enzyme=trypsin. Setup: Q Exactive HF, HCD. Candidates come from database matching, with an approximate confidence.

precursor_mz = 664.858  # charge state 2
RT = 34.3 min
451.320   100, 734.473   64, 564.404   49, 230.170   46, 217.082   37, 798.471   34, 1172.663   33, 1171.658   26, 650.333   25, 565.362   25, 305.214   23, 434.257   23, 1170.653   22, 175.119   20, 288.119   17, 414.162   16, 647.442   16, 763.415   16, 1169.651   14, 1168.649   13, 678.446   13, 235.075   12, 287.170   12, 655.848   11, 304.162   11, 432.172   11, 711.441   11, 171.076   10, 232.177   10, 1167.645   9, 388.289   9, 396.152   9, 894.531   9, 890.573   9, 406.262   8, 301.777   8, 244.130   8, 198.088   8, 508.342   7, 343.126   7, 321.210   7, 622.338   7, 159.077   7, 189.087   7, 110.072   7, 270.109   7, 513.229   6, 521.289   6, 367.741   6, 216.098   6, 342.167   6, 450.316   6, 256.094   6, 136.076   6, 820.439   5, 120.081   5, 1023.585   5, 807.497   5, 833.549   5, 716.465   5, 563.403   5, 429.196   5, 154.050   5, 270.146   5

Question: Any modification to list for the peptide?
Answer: Yes. Mods: oxidation on M8 and a TMTpro tag on K10.

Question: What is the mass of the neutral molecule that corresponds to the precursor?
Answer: Evaluating 2 × (m/z − 1.00728) gives 1327.701 Da.

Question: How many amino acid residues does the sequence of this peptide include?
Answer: Residue count: 10.

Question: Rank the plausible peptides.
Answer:
1. TDASGVSM[Oxidation]LK[TMTpro]	99%

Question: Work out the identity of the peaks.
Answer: y(1) = 451.320, y(4)-CH4SO = 734.473, y(2) = 564.404, b(2) = 217.082, y(4) = 798.471, cleaved tag = 305.214, b(3) = 288.119, b(5)-H2O = 414.162, y(3)-CH4SO = 647.442, prec-H2O^2 = 655.848, b(5) = 432.172, y(3) = 711.441, int SGV = 244.130, int ASG-H2O = 198.088, a(2) = 189.087, b(3)-H2O = 270.109, b(6)-H2O = 513.229, int ASG = 216.098, y(7)-H2O = 1023.585